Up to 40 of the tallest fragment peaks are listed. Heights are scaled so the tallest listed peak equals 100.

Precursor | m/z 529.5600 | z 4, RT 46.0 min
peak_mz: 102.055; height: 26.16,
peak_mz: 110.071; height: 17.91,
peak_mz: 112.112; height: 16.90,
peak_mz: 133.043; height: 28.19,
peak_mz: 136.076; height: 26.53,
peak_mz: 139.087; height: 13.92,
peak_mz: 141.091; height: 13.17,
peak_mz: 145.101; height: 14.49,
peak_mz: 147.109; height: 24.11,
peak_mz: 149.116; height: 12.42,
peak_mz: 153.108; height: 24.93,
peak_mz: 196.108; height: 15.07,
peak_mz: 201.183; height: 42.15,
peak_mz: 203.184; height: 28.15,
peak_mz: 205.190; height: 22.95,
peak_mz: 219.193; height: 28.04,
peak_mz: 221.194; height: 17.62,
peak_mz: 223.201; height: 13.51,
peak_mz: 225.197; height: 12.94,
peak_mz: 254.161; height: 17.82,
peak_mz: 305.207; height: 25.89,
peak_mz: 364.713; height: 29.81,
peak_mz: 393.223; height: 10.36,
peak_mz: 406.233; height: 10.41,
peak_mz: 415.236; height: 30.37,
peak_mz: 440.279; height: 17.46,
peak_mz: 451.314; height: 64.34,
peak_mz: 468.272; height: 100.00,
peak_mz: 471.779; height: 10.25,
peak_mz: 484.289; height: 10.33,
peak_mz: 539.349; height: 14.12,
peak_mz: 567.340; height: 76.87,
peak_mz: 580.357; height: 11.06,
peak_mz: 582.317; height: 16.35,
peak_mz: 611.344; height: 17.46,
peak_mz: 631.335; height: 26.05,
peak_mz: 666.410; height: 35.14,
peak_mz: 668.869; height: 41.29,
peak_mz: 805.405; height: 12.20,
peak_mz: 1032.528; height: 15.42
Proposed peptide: [iTRAQ8plex]-YVVLPRPVC[Carbamidomethyl]FEK[iTRAQ8plex]
Confidence in the match: confident
Modifications: an iTRAQ 8-plex tag on the N-terminus, carbamidomethylation on C9 and an iTRAQ 8-plex tag on K12
Monoisotopic mass: 2114.2172 Da
Mass error: -3.0 ppm
Intensity explained: 46%
Bond coverage: 6 of 11
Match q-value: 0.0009
Explained peaks:
102.055 Imm-E
133.043 Imm-C(cam)
136.076 Imm-Y
254.161 int. PR
440.279 a1
451.314 y1
468.272 b1
539.349 a2
567.340 b2
580.357 y2
666.410 b3
668.869 y8^2

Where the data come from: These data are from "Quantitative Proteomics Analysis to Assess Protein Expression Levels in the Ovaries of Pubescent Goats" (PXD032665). Taxon: Capra hircus. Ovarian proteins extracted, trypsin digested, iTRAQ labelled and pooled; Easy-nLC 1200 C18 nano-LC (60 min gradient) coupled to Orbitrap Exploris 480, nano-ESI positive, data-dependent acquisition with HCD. Sample conditions: strain: Anhui white goat; material: ovary; itraq mix: prepubertal and pubertal ovaries. Proteins were digested with trypsin.